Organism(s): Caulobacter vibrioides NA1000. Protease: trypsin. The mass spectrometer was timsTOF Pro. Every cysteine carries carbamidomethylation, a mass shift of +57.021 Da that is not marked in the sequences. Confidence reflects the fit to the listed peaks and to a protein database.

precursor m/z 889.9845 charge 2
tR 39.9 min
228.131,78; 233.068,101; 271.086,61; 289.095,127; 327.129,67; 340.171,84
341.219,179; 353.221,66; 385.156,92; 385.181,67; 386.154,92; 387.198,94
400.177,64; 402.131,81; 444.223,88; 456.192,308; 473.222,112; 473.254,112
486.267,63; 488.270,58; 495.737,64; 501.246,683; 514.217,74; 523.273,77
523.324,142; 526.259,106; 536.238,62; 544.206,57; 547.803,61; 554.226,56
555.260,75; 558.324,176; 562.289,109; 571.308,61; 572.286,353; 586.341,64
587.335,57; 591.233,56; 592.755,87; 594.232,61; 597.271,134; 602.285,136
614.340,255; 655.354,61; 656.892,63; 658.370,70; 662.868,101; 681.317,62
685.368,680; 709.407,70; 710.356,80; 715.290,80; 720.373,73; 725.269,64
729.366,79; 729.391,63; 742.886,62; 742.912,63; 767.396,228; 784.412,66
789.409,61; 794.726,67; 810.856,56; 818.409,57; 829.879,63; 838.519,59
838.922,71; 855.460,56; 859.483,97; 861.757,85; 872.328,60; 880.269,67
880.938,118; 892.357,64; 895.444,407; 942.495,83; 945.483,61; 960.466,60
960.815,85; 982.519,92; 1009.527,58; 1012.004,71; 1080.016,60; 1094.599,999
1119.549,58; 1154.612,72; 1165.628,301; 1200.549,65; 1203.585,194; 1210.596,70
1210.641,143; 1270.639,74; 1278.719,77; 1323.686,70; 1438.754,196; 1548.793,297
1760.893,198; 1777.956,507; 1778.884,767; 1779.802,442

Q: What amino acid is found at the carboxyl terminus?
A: Arginine (R)

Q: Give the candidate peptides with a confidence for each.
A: VIQCLAPAAGLLANPDR
Confidence in the match: near certain, 99%

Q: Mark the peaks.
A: 327.129 is int. NPD, 341.219 is b3, 387.198 is y3, 473.254 is a4, 501.246 is b4, 523.324 is int. PAAGLL, 547.803 is y11^2, 555.260 is y5-NH3, 572.286 is y5, 614.340 is b5, 685.368 is b6, 855.460 is y8, 1094.599 is b11, 1165.628 is y12, 1278.719 is b13, 1438.754 is y14, 1548.793 is y15-H2O

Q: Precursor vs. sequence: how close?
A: Referenced to the computed m/z of 889.9827, the error is +2.0 ppm.